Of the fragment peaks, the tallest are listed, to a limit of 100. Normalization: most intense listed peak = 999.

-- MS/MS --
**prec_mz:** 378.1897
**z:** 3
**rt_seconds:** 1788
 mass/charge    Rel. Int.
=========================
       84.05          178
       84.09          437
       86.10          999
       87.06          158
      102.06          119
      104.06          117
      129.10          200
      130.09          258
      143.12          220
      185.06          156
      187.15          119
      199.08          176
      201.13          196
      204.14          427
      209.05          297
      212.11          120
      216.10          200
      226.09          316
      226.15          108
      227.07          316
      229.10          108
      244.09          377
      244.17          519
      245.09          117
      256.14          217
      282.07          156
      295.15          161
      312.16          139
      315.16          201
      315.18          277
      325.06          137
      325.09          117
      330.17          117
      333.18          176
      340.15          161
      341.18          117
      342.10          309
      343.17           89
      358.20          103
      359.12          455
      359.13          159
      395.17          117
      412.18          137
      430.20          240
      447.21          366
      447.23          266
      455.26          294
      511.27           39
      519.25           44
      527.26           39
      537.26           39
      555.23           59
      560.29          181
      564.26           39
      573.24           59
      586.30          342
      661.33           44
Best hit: NEDITINEGK (confident, 99%)
Calculated mass: 1131.5408 Da; Precursor error: +5.7 ppm; Share of listed intensity explained: 23%; Bond coverage: 6 of 9; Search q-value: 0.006; Protein: Urease subunit alpha (ureA, P14916); Location: 115-124; Organism: Helicobacter pylori; Neutral mass: 1131.547 Da; Residues whose order the peaks leave open: N1-E2, I4-T5, G9-K10
Fragment assignments:
204.14,y2
333.18,y3
447.23,y4
560.29,y5
244.09,b2
359.12,b3
315.16,y3-H2O
430.20,y4-NH3
342.10,b3-NH3

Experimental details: Experimental condition: organism: Helicobacter pylori. The protease used was trypsin.